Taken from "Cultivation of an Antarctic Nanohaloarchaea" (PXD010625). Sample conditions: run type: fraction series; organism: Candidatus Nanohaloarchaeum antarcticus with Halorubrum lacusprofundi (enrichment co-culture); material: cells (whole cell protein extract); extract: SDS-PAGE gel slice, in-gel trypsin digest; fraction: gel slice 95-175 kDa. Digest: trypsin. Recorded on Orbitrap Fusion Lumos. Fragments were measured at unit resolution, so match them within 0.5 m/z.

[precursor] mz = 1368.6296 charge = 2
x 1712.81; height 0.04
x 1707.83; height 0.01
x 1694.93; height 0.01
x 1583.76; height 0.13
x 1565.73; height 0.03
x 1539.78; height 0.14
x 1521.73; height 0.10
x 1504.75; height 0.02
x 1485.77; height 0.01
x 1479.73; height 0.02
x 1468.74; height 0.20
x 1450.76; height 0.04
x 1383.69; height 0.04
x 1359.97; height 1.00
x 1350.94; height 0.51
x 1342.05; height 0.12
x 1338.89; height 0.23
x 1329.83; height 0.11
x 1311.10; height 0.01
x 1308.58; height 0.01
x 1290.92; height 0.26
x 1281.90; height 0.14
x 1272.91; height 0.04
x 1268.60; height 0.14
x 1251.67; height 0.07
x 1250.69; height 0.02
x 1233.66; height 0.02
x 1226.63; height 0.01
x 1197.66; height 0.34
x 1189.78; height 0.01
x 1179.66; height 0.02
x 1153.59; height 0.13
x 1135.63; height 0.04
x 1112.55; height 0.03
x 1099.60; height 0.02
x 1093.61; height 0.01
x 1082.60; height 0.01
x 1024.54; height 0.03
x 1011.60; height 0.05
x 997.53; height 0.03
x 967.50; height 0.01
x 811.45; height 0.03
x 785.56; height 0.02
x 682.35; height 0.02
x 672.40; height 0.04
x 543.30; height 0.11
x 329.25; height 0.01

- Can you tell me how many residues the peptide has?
  24 residues.

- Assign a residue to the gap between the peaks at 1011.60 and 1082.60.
  The two peaks differ by 71.00; this matches alanine (A), residue mass 71.04.

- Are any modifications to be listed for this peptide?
  No.

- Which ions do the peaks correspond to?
  b3 329.25
b5 543.30
b6 672.40
y5 682.35
b7 785.56
y6 811.45
y7 967.50
b9 1011.60
y8 1024.54
b10 1082.60
y9-H2O 1135.63
y9 1153.59
b11-H2O 1179.66
b11 1197.66
y10-H2O 1250.69
y10-NH3 1251.67
y10 1268.60
b23^2+ 1281.90
prec-H2O^2+ 1359.97
y11 1383.69
b14-H2O 1450.76
b14 1468.74
y13-H2O 1521.73
y13 1539.78
b15-H2O 1565.73
b15 1583.76
y15-H2O 1707.83
b16 1712.81

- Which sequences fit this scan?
  ATRVDELPEADGVDDEGREYWTGR 99%

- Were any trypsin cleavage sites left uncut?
  2, after R3 and R18.

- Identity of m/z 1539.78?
  At m/z 1539.78 the ion is y13, which denotes the last 13 residues (GVDDEGREYWTGR), charge 1+.

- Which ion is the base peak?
  Assignment for m/z 1359.97: prec-H2O^2+, i.e. the whole peptide after loss of water.

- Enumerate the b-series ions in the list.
  b3, b5, b6, b7, b9, b10, b11, b14, b15, b16 and b23.